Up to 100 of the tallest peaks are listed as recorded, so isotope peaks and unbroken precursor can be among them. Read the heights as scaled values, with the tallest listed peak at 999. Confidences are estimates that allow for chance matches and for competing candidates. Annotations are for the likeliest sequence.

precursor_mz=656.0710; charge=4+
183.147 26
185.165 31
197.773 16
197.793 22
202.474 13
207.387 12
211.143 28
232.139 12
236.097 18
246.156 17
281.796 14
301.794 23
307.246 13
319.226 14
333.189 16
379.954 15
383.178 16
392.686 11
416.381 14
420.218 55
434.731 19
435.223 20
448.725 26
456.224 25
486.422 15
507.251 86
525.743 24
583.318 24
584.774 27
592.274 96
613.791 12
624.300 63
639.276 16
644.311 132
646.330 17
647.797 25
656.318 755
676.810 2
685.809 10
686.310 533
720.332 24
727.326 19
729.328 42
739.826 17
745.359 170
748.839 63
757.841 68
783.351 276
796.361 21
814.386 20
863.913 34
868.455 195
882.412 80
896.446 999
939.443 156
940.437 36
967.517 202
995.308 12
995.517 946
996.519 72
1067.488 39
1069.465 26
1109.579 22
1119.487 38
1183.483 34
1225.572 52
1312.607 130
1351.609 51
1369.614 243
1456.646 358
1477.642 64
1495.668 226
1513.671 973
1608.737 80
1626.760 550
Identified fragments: 246.156 y2, 333.189 y3, 420.218 y4, 507.251 y5, 644.311 y6, 745.359 y7, 882.412 y8, 939.443 y9, 1067.488 y10, 584.774 y11(2+), 1225.572 y12, 1312.607 y13, 1369.614 y14, 1456.646 y15, 1513.671 y16, 1626.760 y17, 456.224 b4, 686.310 b6, 783.351 b7, 896.446 b8, 448.725 b8(2+), 995.517 b9, 583.318 b11(2+), 525.743 y10-NH3(2+), 647.797 y13-H2O(2+), 1351.609 y14-H2O, 676.810 y14-NH3(2+), 1495.668 y16-H2O, 748.839 y16-NH3(2+), 1608.737 y17-H2O, 383.178 b7-H2O(2+), 646.330 b13-H2O(2+), 868.455 a8, 967.517 a9, 183.147 int(PL-CO), 211.143 int(PL), 996.519 b9 iso1
Possible identities:
1. RPSDTEPLVIGSGSGTQGHTHSSSAR: 99%
Chemical formula: C106H173N37O41 | Monoisotopic mass: 2620.2590 Da | Error: -1.6 ppm | Matched intensity: 80% | Backbone bonds with an ion: 20 of 25 | Taxon: Sordaria macrospora | Precursor neutral mass: 2620.255 Da

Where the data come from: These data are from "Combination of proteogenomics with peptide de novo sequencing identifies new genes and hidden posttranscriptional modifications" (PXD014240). The sample comes from Sordaria macrospora. Sample conditions: strain: R19027 (wild type); genotype: wild type; genome: PRJNA391581; material: mycelium; time: 7 days; medium: BMM liquid medium; method: trypsin digestion, pH 8. The proteins underwent trypsin digestion.